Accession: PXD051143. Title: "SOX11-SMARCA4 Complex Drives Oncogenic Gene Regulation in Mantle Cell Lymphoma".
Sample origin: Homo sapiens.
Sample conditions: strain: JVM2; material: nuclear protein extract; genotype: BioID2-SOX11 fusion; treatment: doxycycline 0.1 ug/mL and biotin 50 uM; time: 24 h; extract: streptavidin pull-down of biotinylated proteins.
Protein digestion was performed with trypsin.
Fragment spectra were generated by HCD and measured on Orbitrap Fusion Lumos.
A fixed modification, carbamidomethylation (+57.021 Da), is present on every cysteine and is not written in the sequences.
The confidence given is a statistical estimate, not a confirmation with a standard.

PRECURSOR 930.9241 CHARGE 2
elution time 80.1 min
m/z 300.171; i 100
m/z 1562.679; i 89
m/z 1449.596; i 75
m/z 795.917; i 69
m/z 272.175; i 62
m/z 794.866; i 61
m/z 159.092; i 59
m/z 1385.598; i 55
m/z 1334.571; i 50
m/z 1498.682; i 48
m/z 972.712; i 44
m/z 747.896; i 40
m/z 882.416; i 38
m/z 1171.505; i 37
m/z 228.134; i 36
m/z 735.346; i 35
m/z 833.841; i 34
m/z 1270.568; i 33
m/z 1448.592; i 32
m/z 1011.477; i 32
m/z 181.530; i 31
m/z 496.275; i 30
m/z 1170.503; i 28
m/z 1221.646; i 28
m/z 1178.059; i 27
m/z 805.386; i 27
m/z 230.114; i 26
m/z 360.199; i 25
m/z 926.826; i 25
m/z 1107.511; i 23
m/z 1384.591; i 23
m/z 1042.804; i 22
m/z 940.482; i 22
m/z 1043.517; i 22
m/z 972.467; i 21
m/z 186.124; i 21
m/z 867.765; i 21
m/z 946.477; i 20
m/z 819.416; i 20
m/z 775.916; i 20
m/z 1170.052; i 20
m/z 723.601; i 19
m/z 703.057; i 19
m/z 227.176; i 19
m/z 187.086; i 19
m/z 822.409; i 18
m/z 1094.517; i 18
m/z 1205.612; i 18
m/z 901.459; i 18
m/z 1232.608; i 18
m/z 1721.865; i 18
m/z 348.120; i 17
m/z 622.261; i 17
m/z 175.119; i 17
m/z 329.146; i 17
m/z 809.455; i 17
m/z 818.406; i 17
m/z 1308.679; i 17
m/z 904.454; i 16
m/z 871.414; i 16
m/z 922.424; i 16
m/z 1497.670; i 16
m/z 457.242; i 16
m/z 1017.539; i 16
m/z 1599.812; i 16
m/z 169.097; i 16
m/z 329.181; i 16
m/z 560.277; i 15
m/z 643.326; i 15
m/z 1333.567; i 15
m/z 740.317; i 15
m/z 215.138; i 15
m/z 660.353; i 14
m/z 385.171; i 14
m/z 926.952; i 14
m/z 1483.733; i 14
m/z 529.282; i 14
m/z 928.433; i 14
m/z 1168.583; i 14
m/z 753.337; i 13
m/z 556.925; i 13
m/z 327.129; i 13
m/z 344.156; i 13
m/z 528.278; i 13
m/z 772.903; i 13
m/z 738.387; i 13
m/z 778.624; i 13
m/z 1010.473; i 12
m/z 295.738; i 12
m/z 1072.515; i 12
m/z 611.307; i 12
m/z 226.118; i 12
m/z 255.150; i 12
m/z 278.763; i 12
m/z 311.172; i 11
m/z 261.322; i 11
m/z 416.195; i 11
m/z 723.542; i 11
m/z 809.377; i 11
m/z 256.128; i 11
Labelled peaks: 175.119 y1; 360.199 y3; 622.261 y5; 735.346 y6; 882.416 y7; 1010.473 y8; 1170.503 y9; 1333.567 y10; 1448.592 y11; 300.171 b2; 528.278 b4; 946.477 y8-CH4SO; 1384.591 y11-CH4SO; 1497.670 y12-CH4SO; 272.175 a2; 159.092 immonium W; 1171.505 y9 13C
Assignment: LWLDYCQFLM[Oxidation]DQGR (confidence 99%)
Elemental formula: C83H121N21O24S2
Monoisotopic mass: 1859.8335 Da
Intensity explained: 23%
Cleavages seen: 10 of 13
From protein: Pre-mRNA-splicing factor SYF1 (XAB2, Q9HCS7)
Protein's organism: Homo sapiens
Neutral mass: 1859.834 Da
Order taken from the database: L1-W2, M10-D11, Q12-G13